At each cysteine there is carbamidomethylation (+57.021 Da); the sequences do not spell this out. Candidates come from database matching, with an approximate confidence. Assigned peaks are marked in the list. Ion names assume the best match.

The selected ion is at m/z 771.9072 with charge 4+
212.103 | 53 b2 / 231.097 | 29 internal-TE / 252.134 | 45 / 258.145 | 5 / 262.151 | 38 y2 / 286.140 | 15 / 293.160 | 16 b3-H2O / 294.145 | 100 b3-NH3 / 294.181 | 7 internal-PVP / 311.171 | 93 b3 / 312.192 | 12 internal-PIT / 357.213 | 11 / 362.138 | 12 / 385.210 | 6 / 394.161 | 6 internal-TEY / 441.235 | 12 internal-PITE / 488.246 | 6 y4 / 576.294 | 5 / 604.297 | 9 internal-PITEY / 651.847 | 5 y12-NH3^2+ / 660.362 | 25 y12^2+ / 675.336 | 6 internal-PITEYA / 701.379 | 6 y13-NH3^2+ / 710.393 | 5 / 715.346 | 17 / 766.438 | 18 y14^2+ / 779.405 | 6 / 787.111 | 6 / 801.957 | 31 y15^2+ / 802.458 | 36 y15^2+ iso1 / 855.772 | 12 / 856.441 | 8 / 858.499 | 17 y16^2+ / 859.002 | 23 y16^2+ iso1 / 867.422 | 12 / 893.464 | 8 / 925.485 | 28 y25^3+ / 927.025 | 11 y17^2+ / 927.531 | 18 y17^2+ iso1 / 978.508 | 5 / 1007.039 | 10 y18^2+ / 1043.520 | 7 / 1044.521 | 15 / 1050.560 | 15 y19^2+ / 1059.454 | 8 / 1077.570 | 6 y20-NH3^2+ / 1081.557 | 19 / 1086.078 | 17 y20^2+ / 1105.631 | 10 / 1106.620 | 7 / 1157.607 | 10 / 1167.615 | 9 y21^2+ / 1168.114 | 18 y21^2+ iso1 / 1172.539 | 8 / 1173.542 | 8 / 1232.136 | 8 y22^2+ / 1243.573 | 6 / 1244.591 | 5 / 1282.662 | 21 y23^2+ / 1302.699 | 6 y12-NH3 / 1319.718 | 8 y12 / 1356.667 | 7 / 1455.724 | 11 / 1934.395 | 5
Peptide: NPVPITEYASCHLALVPAHAVVTRPESR
Estimated probability: 0.99
Modified residues: only the fixed ones | Molecular formula: C136H218N40O40S | Theoretical neutral mass: 3083.5975 Da | Bonds covered: 15 of 27 | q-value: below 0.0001

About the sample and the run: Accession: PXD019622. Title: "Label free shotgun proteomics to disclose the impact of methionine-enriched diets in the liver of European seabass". Organism of origin: Dicentrarchus labrax. Conditions of this sample: material: liver; time: 85 days of feeding. Cleaved with trypsin. Measured on Q Exactive.